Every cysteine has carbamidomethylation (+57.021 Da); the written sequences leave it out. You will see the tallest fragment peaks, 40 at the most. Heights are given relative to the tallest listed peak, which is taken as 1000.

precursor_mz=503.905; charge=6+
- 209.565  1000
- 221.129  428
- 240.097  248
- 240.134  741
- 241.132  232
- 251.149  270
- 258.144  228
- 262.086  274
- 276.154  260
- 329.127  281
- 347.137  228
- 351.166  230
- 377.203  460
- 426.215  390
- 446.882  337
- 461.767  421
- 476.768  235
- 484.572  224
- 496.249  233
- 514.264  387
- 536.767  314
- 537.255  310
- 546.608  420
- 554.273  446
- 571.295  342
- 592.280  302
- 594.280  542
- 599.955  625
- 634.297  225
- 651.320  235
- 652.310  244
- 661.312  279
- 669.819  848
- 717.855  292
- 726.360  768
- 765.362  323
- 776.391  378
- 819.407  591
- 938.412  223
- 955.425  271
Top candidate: EKWQQGN[Deamidated]TFTCSVLHEGLHNHHTEK, probability 45%; or EKWQQ[Deamidated]GNTFTCSVLHEGLHNHHTEK, probability 35%; or EKWQ[Deamidated]QGNTFTCSVLHEGLHNHHTEK, probability 5%
Peak assignments for the leading candidate:
240.134,b2-H2O
251.149,LH internal
258.144,b2
262.086,TC internal
276.154,y2
329.127,CSV-H2O internal
347.137,CSV internal
377.203,y3
426.215,b3-H2O
446.882,y11+++
484.572,y12+++
496.249,y4-H2O
514.264,y4
536.767,y9++
546.608,y14+++
554.273,b4-H2O
571.295,KWQQ internal
592.280,y10-H2O++
599.955,y15+++
634.297,y5-NH3
651.320,y5
661.312,y11-NH3++
669.819,y11++
726.360,y12++
765.362,y6
819.407,y14++
955.425,b8-H2O

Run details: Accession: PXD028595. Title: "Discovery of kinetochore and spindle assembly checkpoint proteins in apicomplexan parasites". The sample is from Plasmodium berghei anka. The instrument used was Q Exactive HF.